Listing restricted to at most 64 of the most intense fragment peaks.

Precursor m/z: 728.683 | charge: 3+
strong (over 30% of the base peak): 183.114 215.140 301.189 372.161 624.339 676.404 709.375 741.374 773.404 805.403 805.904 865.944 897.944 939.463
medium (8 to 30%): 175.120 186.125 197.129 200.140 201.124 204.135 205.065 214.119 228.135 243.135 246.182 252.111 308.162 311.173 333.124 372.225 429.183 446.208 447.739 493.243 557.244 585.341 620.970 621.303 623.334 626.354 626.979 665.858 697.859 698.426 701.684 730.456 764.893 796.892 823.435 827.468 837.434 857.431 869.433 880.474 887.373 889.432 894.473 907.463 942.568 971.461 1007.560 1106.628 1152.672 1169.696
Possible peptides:
1) ELM(ox)GQQSM(ox)PNRPNYIAFR, near certain
Mods: oxidation on M3 and oxidation on M8
Monoisotopic mass: 2183.0252 Da
Intensity explained: 55%
Cleavages seen: 9 of 17
Measured neutral mass: 2183.027 Da
Stretches of unproven order: E1-L2, P9-R11, P12-F17
Fragment annotation: y1+ at 175.12, a2+ at 215.14, b2+ at 243.14, internal M(ox)GQ at 333.12, b3-H2O+ at 372.16, b4-H2O+ at 429.18, internal LM(ox)GQ at 446.21, b5-H2O+ at 557.24, y10++ at 624.34, y11-CH4SO++ at 665.86, y11++ at 697.86, y12-CH4SO++ at 709.38, y12++ at 741.37, y13-CH4SO++ at 773.40, y13-NH3++ at 796.89, y13++ at 805.40, y13++ 13C at 805.90, y14-CH4SO++ at 837.43, y15-CH4SO++ at 865.94, y14++ at 869.43, y7+ at 880.47, y15-NH3++ at 889.43, y15++ at 897.94, y16-CH4SO++ at 939.46, y16++ at 971.46

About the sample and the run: Peptides were generated by digestion with trypsin. Fragmentation by HCD; spectra measured on Orbitrap Fusion.